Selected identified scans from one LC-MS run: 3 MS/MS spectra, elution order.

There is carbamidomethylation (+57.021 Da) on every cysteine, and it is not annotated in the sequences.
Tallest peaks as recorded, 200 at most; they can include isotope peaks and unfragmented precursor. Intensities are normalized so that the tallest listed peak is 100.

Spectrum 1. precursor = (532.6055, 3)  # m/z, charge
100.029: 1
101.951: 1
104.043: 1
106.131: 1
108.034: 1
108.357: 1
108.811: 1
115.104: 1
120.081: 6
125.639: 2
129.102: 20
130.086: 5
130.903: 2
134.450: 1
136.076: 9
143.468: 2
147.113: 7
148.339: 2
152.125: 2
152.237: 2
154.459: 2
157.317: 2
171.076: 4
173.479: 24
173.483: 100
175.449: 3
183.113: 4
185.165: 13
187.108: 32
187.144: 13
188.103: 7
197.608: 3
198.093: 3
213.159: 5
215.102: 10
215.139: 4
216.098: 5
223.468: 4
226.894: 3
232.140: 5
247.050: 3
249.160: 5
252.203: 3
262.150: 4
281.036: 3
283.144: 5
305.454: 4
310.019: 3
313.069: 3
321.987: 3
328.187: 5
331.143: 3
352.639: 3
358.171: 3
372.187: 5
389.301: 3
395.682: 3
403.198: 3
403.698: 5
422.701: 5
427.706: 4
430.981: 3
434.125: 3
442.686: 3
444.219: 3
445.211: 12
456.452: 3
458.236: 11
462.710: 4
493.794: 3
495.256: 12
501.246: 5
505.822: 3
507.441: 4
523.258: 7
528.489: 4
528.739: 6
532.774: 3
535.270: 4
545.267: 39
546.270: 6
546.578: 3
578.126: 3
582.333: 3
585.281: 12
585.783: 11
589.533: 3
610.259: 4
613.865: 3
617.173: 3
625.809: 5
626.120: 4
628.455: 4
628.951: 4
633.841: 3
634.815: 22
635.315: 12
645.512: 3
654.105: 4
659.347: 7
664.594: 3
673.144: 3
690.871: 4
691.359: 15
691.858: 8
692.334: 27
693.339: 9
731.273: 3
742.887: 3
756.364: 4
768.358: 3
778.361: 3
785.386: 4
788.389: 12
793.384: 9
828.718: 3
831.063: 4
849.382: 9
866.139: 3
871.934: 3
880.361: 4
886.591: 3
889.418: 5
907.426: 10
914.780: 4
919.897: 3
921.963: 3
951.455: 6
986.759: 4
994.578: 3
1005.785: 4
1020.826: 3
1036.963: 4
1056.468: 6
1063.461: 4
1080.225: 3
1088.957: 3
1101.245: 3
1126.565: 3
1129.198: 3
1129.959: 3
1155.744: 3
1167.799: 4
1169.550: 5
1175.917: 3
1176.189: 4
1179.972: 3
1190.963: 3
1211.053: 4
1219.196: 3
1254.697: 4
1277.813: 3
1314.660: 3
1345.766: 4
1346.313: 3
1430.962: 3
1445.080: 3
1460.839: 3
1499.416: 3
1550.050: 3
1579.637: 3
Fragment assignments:
- 129.102: y1-H2O+
- 130.086: y1-NH3+
- 147.113: y1+
- 187.108: a2+
- 215.102: b2+
- 328.187: b3+
- 462.710: y9-NH3++
- 528.739: y10++
- 585.281: y11++
- 585.783: y11++ isotope
- 625.809: y12-H2O++
- 634.815: y12++
- 635.315: y12++ isotope
- 691.359: y13++
- 691.858: y13++ isotope
- 756.364: y7+
- 1056.468: y10+
- 1169.550: y11+
Best candidate: DVIVIDNAHDDGGKK, probability 0.90
Theoretical neutral mass: 1594.7951 Da
Bond coverage: 6 of 14
From protein: Ras-related protein YPTC6 (YPTC6, Q39572)
Organism: Chlamydomonas reinhardtii
Neutral mass: 1594.795 Da
Probably co-isolated: GVNTFSPEGR, charge 2, m/z 532.26; its peaks: y2+ 232.140, b4+ 372.187, y4+ 458.236, y5+ 545.267, y6+ 692.334, y7+ 793.384, y8+ 907.426

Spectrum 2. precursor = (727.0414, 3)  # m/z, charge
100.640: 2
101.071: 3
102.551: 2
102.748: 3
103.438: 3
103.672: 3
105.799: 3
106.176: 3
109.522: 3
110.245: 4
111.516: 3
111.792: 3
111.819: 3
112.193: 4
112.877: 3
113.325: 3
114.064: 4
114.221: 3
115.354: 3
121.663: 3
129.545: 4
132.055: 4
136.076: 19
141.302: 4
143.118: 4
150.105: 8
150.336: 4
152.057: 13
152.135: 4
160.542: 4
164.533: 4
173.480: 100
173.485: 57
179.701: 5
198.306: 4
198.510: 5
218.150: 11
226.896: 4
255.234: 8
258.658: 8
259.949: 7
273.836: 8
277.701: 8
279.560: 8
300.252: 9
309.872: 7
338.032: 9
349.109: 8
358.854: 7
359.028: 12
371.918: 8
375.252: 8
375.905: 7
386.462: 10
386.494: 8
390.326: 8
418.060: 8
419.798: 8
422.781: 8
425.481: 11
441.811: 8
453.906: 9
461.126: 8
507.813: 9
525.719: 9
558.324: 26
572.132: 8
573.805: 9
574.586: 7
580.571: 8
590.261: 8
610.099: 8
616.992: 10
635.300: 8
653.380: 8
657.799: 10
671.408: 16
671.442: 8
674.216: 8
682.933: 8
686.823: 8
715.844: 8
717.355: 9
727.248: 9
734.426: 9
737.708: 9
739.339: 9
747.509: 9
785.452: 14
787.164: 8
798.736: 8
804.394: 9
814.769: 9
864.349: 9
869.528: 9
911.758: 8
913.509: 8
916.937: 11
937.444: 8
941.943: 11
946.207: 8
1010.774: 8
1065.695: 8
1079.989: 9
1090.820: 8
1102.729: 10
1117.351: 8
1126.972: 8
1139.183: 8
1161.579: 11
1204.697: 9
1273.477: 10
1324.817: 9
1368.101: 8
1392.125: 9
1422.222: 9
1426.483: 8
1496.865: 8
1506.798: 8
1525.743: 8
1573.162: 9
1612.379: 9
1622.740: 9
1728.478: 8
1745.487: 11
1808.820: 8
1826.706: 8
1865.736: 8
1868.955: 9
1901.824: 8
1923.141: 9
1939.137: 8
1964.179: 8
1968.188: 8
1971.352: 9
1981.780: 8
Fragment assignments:
- 101.071: imm. Q
- 136.076: imm. Y
- 218.150: y2+
- 558.324: y6+
- 590.261: b5+
- 671.408: y7+
- 785.452: y8+
- 804.394: b7+
- 913.509: y9+
Best candidate: M[Oxidation]TVQNLTYEGLQNLGPSVAK, probability 0.90
Theoretical neutral mass: 2178.0991 Da
Bond coverage: 7 of 19
From protein: Histidinol dehydrogenase, chloroplastic (CHLRE_02g077350v5, A0A2K3E0A8)
Organism: Chlamydomonas reinhardtii
Neutral mass: 2178.102 Da

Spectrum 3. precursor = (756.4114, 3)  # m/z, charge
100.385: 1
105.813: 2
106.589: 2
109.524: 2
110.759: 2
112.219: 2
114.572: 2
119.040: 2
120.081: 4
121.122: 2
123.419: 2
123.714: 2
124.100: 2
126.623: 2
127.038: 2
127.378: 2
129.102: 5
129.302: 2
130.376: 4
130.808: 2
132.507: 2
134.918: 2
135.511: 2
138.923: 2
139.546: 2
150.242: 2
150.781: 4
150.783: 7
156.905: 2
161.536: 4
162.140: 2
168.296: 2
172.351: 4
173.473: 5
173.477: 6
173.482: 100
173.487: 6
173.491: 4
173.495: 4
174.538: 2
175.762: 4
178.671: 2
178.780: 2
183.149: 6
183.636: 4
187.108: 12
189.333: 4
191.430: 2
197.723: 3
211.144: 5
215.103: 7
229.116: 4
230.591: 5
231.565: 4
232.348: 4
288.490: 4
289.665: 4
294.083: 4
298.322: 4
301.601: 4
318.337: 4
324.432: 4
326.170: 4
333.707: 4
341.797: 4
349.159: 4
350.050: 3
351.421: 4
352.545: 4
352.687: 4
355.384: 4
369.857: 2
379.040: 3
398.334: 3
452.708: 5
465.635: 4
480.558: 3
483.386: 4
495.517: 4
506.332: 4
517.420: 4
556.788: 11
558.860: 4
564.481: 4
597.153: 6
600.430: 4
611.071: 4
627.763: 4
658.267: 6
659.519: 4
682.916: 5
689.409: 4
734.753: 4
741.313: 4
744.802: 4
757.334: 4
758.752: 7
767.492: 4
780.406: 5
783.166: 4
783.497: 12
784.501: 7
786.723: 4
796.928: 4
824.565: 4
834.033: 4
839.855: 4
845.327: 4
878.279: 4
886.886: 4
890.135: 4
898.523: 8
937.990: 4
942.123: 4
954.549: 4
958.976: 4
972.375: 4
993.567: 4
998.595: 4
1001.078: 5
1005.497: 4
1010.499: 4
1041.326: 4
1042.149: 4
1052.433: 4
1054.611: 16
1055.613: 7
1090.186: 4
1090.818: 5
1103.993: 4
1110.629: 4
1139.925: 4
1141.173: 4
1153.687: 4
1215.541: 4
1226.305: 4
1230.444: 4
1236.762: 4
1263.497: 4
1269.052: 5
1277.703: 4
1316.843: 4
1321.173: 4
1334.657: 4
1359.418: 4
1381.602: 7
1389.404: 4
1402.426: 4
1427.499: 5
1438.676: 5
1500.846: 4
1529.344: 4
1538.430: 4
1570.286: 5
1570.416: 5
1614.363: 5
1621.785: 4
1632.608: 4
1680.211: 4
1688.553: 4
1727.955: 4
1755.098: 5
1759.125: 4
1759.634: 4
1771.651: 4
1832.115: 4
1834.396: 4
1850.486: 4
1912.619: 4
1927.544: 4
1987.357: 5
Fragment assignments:
- 120.081: imm. F
- 129.102: y1-H2O+
- 187.108: a2+
- 215.103: b2+
- 658.267: b6+
- 783.497: y7+
- 784.501: y7+ isotope
- 898.523: y8+
- 1054.611: y10+
- 1055.613: y10+ isotope
- 1153.687: y11+
Best candidate: DVAENEVFPLVGVDPLIEIAK, probability 0.90
Theoretical neutral mass: 2266.2097 Da
Bond coverage: 6 of 20
From protein: Citrate synthase (CHLRE_03g149100v5, A0A2K3DVJ7)
Organism: Chlamydomonas reinhardtii
Neutral mass: 2266.212 Da

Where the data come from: The sample analysed here came from Chlamydomonas reinhardtii. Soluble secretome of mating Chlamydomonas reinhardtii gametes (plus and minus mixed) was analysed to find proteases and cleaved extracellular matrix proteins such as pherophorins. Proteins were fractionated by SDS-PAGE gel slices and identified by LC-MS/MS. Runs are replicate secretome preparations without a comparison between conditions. Sample conditions: material: soluble secretome of mating gametes; extract: SDS-PAGE gel slice, tryptic digest. The peptides result from digestion with trypsin. How were the spectra acquired? On Orbitrap Fusion, using HCD.